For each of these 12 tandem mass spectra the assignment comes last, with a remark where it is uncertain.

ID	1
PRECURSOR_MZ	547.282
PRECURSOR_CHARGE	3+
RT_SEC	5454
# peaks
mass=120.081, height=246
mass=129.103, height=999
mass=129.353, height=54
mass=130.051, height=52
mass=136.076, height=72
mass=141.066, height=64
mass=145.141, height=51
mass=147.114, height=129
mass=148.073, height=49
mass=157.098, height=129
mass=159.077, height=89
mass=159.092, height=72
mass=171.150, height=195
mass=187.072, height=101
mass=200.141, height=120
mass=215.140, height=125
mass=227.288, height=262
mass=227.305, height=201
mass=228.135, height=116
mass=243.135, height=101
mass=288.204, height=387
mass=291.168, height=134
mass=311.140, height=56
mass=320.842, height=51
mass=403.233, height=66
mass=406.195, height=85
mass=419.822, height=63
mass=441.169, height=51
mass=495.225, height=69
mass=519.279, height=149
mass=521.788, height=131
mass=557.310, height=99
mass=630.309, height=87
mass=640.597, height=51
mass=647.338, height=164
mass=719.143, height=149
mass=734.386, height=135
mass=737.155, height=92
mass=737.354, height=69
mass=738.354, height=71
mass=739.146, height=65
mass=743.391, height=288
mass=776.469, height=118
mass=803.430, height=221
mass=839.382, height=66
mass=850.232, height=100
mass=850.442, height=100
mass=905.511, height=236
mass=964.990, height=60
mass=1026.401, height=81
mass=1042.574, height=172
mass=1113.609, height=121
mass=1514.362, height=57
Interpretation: GEVQYFIGVQLDGSK (confident)
Modifications: none; Formula: C74H114N18O24; Residues whose order the peaks leave open: G1-E2, V3-I7, G8-V9, G13-S14
Marked peaks: 129.103 y1-H2O, 120.081 immonium F, 803.430 y8, 647.338 y6, 519.279 y5, 291.168 y3, 147.114 y1, 187.072 b2, 159.077 a2, 630.309 y6-NH3, 406.195 y4, 136.076 immonium Y

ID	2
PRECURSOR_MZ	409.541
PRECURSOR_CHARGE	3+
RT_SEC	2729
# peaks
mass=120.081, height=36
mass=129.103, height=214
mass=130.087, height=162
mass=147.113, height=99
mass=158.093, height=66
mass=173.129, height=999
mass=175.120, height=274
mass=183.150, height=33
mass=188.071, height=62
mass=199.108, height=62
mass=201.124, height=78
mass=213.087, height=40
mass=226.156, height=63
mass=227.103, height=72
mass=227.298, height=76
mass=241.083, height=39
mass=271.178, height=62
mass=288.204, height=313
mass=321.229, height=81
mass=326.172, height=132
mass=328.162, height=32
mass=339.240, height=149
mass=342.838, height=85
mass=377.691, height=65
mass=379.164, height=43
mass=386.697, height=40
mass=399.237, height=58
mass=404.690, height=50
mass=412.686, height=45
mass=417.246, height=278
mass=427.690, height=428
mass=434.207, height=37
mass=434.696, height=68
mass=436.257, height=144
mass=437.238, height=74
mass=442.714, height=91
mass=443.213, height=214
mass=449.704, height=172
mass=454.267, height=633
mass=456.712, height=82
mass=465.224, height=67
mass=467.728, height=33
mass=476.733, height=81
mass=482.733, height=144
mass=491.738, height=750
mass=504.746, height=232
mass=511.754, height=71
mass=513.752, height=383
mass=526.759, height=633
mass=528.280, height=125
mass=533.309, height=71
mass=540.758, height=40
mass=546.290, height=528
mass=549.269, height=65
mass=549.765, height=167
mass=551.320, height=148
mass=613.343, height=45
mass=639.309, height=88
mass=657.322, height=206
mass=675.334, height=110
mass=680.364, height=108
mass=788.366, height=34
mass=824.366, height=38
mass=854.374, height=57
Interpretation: unidentified

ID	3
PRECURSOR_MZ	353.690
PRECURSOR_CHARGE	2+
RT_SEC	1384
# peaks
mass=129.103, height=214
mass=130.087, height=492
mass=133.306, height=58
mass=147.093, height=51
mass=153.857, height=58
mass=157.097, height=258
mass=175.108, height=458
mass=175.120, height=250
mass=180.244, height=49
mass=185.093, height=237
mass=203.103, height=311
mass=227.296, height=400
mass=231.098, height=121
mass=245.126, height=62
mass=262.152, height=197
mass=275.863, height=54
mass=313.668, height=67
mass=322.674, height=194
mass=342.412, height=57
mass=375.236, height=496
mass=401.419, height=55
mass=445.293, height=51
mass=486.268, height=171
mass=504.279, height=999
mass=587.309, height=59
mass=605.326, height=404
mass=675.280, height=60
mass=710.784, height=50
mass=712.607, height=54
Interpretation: TTASQAK (possible)
Marked peaks: 504.279 y5, 130.087 y1-NH3, 175.108 a2, 605.326 y6, 203.103 b2, 185.093 b2-H2O, 129.103 y1-H2O, 486.268 y5-H2O, 587.309 y6-H2O

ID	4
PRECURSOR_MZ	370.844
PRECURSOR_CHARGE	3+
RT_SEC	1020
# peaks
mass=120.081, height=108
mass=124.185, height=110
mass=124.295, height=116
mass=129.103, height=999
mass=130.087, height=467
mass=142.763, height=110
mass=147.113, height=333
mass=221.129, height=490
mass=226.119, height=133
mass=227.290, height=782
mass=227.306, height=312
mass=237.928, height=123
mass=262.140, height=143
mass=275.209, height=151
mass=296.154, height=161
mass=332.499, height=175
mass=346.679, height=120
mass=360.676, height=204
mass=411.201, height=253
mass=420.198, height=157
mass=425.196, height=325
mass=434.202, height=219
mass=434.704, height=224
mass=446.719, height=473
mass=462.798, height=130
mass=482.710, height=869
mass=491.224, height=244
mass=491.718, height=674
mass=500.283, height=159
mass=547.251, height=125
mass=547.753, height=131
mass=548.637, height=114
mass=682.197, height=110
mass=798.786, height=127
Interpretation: DRYREEDK (probable)
Modifications: none; Formula: C45H71N15O18; Residues whose order the peaks leave open: Y3-R4
Marked peaks: 129.103 y1-H2O, 482.710 b7(2+), 130.087 y1-NH3, 147.113 y1, 425.196 b6(2+), 360.676 b5(2+), 332.499 y7(3+), 296.154 b4(2+), 420.198 y6(2+), 262.140 y2

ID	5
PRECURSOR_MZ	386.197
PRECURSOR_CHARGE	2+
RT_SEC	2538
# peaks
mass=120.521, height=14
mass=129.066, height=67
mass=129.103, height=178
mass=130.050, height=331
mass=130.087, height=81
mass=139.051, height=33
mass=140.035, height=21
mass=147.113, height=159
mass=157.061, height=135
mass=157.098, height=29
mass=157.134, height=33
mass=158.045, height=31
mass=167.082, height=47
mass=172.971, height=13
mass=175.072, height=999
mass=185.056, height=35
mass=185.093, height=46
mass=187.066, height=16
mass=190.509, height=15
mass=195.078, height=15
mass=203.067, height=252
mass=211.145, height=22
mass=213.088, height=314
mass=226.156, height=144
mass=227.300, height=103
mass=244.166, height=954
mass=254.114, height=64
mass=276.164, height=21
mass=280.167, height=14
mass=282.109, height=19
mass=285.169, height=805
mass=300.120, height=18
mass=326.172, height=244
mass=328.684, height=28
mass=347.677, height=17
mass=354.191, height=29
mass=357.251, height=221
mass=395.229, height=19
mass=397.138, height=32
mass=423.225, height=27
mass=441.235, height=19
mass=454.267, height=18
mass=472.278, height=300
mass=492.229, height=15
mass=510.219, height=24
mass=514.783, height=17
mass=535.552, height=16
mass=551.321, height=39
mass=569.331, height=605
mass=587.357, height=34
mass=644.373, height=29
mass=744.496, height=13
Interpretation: unassigned

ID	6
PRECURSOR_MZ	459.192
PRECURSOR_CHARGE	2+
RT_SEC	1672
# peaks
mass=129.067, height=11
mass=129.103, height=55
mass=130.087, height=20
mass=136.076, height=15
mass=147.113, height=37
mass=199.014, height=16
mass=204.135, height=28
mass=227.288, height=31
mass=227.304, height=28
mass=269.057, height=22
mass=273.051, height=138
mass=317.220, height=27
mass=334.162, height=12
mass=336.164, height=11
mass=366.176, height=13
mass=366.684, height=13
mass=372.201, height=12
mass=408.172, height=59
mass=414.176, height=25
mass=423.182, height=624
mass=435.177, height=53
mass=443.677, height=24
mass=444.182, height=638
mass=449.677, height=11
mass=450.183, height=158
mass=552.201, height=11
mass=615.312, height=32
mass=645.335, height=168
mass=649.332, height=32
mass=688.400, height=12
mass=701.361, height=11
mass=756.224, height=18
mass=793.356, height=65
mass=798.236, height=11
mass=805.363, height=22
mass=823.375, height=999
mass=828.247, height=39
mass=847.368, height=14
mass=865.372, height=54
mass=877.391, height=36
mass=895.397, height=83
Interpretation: no confident match

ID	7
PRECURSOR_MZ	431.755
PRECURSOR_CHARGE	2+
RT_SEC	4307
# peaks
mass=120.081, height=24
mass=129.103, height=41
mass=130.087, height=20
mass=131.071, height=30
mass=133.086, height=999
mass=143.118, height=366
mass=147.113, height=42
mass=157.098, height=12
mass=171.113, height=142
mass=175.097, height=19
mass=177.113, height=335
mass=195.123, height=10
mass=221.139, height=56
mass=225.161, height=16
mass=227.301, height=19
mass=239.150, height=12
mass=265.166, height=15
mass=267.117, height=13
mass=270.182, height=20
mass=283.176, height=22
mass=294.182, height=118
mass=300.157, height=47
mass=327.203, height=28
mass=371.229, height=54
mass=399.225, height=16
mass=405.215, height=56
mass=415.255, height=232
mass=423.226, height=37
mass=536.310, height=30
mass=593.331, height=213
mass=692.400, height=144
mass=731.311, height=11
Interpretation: AVVEAFVK (likely)
Marked peaks: 143.118 a2, 593.331 y5, 692.400 y6, 171.113 b2, 371.229 a4, 300.157 internal VEA, 147.113 y1, 129.103 y1-H2O, 120.081 immonium F, 270.182 b3, 130.087 y1-NH3, 399.225 b4

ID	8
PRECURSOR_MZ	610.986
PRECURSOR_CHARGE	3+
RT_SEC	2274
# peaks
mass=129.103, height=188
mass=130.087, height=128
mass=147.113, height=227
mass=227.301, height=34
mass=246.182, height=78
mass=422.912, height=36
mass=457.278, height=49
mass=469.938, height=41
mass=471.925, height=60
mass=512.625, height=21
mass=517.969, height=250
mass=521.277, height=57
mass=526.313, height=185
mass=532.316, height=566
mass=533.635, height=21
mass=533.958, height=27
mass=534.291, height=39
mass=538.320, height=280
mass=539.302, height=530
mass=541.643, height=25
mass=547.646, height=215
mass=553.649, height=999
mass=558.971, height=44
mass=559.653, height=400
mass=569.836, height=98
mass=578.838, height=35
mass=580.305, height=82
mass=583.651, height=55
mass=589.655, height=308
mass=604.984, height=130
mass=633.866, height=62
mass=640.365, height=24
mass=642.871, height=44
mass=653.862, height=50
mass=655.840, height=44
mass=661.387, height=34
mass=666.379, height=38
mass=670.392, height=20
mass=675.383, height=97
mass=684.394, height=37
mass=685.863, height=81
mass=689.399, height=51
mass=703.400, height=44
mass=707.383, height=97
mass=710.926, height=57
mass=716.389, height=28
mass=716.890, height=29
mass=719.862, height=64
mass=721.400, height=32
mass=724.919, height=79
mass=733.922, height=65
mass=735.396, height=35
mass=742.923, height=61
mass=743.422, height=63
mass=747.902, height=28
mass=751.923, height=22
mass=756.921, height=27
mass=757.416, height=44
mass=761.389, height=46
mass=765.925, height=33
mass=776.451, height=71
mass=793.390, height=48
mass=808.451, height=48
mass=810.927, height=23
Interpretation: unassigned

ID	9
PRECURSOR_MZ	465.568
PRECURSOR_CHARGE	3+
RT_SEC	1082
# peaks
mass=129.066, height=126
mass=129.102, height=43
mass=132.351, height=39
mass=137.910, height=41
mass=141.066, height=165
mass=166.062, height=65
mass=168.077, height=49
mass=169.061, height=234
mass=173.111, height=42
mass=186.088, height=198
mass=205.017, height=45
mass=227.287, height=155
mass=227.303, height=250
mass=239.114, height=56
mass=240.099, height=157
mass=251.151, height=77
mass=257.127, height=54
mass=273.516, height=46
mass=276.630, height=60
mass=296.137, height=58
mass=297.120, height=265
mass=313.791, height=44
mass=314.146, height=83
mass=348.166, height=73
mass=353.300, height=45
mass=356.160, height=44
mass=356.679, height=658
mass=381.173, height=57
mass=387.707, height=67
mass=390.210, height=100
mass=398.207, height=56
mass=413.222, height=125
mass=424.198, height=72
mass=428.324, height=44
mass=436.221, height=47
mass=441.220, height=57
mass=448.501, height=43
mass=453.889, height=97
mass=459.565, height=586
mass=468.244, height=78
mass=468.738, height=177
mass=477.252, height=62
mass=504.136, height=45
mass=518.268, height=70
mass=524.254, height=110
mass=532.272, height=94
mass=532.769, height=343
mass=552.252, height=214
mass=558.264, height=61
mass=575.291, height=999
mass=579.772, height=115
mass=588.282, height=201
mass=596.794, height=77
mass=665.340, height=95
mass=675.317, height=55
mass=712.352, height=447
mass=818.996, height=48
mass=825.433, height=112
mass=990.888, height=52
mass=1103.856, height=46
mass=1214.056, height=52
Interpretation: no confident match

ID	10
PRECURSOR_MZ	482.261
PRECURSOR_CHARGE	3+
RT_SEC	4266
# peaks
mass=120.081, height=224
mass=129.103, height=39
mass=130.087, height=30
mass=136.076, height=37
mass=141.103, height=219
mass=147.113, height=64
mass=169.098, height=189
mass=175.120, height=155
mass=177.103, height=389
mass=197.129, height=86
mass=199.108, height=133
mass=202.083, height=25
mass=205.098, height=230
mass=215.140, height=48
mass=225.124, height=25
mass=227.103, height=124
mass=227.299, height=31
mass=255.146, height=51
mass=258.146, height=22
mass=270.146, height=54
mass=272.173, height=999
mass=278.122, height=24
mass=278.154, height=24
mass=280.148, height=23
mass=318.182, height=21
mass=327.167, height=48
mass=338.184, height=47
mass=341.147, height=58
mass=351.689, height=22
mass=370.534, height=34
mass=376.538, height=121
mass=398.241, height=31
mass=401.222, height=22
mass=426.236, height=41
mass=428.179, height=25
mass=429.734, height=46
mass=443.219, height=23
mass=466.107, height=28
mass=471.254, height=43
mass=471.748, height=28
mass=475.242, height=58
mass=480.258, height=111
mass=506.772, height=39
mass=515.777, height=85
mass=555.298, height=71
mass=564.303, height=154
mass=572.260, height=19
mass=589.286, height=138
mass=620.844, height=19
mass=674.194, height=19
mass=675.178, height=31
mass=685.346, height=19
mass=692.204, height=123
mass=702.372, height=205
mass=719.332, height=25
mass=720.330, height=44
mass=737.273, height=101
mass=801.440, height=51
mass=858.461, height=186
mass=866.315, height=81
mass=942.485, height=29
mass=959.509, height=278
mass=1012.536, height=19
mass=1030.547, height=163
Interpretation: unidentified

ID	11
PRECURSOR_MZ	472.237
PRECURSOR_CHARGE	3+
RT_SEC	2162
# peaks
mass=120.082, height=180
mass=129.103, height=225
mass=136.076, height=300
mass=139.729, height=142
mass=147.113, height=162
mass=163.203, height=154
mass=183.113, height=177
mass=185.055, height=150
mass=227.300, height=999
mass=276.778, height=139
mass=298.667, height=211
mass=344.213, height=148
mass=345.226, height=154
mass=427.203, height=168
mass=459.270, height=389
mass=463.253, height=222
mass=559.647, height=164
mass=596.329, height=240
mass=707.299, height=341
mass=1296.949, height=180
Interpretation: unassigned

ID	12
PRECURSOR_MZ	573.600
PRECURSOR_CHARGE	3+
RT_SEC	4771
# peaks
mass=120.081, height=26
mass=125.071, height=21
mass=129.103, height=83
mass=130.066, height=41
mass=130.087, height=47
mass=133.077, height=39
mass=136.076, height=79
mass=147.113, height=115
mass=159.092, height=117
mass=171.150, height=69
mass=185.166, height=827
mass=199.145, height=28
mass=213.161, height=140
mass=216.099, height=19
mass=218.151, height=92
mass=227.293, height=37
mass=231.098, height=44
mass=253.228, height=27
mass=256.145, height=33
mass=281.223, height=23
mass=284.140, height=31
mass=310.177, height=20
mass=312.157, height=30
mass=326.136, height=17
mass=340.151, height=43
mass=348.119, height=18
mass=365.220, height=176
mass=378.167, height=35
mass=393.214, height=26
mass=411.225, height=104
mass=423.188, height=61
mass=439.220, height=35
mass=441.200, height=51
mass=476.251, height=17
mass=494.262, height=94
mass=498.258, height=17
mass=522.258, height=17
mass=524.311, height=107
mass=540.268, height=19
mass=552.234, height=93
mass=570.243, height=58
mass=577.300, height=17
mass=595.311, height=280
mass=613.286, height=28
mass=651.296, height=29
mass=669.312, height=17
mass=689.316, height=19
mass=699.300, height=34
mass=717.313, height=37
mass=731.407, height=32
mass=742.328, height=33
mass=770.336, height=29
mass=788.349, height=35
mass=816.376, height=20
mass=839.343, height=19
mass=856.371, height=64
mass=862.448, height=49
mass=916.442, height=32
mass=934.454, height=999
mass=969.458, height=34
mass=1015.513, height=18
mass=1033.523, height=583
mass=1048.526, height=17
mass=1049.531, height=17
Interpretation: unidentified

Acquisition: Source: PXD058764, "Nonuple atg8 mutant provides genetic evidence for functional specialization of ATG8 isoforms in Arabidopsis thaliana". The sample originates from Arabidopsis thaliana. Experimental condition: strain: Col-0; material: seedlings, 7-day-old; extract: streptavidin pull-down of biotinylated proteins, on-bead trypsin digest. Digestion protease: trypsin. The measurements used Orbitrap Exploris 480 as the mass spectrometer and HCD for fragmentation.